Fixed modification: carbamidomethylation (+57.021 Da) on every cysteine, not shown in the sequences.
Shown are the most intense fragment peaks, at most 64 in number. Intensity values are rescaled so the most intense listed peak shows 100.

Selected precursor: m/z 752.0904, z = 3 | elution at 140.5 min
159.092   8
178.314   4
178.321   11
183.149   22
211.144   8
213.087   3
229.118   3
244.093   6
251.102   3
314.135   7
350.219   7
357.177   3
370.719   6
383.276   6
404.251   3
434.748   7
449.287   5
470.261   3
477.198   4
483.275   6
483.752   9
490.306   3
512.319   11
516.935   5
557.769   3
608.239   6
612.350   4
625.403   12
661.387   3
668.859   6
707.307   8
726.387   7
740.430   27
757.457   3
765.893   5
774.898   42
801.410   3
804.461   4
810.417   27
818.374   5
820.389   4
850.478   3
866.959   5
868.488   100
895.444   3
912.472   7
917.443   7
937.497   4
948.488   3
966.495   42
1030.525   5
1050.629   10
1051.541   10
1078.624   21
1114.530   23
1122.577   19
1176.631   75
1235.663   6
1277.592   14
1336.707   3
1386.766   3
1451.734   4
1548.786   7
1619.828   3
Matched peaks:
490.306 y4
966.495 y8
483.752 y8^2
1176.631 y10 +PL
1386.766 y12 +PL
383.276 b3 +RLI
512.319 b4 +E
625.403 b5 +L
740.430 b6 +D
370.719 b6^2
868.488 b7 +Q
434.748 b7^2
483.275 b8^2 +P
1078.624 b9 +L
850.478 b7-18
1050.629 a9
183.149 PL-28 internal
211.144 PL internal
229.118 LD internal
244.093 DQ internal
251.102 SY internal
357.177 LDQ internal
477.198 PSYE internal
608.239 PSYEM internal
707.307 PSYEMV internal
Putative peptide: RLIELDQPLPLPSYEMVLK
Confidence in the match: firm, 99%
Modified residues: none
Chemical formula: C104H172N24O29S
Theoretical neutral mass: 2253.2443 Da
Mass error: +2.3 ppm
Bonds covered: 9 of 18
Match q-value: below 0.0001
Neutral mass: 2253.249 Da
Residues whose order the peaks leave open: R1-I3, P10-L11, P12-E15, M16-K19

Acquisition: Digest: trypsin. The method of fragmentation was HCD.